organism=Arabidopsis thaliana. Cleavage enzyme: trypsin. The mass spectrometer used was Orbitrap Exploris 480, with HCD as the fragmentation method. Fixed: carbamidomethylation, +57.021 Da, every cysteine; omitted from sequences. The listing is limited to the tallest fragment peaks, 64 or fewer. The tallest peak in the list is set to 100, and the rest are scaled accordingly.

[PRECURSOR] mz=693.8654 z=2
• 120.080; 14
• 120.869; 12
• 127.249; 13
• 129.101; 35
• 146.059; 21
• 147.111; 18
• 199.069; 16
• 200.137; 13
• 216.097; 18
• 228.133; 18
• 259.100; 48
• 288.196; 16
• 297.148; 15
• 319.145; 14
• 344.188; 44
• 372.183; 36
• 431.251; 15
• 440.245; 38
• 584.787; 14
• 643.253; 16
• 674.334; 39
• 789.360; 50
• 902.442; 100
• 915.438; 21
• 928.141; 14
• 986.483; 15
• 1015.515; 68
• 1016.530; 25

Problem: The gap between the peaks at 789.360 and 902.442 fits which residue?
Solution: The residue mass of leucine or isoleucine (L/I) is 113.084, which matches the gap of 113.082.

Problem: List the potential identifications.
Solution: GSNLLIDNEGNLK
Confidence: 99%

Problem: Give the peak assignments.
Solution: 129.101 y1-H2O; 147.111 y1; 259.100 b3; 344.188 a4; 372.183 b4; 431.251 y4; 674.334 y6; 789.360 y7; 902.442 y8; 1015.515 y9

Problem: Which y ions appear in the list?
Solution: y1, y4, y6, y7, y8 and y9.

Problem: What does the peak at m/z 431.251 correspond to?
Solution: The peak at m/z 431.251 belongs to y4, i.e. the last 4 residues (GNLK), charge 1+.